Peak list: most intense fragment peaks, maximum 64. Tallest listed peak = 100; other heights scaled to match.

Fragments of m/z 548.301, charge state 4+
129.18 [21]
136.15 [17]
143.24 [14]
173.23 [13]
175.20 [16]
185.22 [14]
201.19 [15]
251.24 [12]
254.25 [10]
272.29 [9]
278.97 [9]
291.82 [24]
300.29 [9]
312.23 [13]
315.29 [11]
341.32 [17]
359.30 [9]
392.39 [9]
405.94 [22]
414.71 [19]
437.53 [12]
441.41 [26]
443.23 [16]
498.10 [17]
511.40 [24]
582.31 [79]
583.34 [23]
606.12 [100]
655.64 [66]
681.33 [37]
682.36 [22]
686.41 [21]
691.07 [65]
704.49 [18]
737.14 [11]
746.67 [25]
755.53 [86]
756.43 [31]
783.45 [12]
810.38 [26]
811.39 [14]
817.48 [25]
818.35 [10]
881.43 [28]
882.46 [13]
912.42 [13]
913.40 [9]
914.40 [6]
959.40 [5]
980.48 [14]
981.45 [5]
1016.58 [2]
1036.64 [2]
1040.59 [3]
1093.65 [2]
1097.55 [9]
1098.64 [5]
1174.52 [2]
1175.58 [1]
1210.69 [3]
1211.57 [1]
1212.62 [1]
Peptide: RPEQAVEAVLGKEVQLMHR (secure, 99%)
Molecular formula: C94H160N30O28S
Calculated mass: 2189.1739 Da
Matched intensity: 73%
Backbone bonds with an ion: 14 of 18
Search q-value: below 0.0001
Taxon: Mus musculus
What each peak is:
129.18 [21] "a1"
136.15 [17] "unassigned"
143.24 [14] "unassigned"
173.23 [13] "unassigned"
175.20 [16] "y1"
185.22 [14] "unassigned"
201.19 [15] "unassigned"
251.24 [12] "unassigned"
254.25 [10] "b2"
272.29 [9] "unassigned"
278.97 [9] "unassigned"
291.82 [24] "b5++"
300.29 [9] "unassigned"
312.23 [13] "y2"
315.29 [11] "unassigned"
341.32 [17] "b6++"
359.30 [9] "unassigned"
392.39 [9] "y6++"
405.94 [22] "b7++"
414.71 [19] "unassigned"
437.53 [12] "y11+++"
441.41 [26] "b8++"
443.23 [16] "y3"
498.10 [17] "unassigned"
511.40 [24] "b4"
582.31 [79] "b5"
583.34 [23] "b5 iso1"
606.12 [100] "y10++"
655.64 [66] "y11++"
681.33 [37] "b6"
682.36 [22] "b6 iso1"
686.41 [21] "unassigned"
691.07 [65] "y12++"
704.49 [18] "b13++"
737.14 [11] "unassigned"
746.67 [25] "unassigned"
755.53 [86] "y13++"
756.43 [31] "unassigned"
783.45 [12] "y6"
810.38 [26] "b7"
811.39 [14] "b7 iso1"
817.48 [25] "unassigned"
818.35 [10] "unassigned"
881.43 [28] "b8"
882.46 [13] "b8 iso1"
912.42 [13] "y7"
913.40 [9] "y7 iso1"
914.40 [6] "unassigned"
959.40 [5] "unassigned"
980.48 [14] "b9"
981.45 [5] "b9 iso1"
1016.58 [2] "unassigned"
1036.64 [2] "unassigned"
1040.59 [3] "y8"
1093.65 [2] "b10"
1097.55 [9] "y9"
1098.64 [5] "y9 iso1"
1174.52 [2] "unassigned"
1175.58 [1] "unassigned"
1210.69 [3] "y10"
1211.57 [1] "y10 iso1"
1212.62 [1] "unassigned"

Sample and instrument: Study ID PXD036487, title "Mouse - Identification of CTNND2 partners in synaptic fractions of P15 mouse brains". Material from Mus musculus was analysed. Conditions of this sample: strain: Swiss; material: brain synaptic membrane fraction; time: postnatal day 15. Peptides were generated by digestion with trypsin. Data were collected with HCD fragmentation on Orbitrap Fusion. The fragment scans are low resolution (about ±0.5 m/z).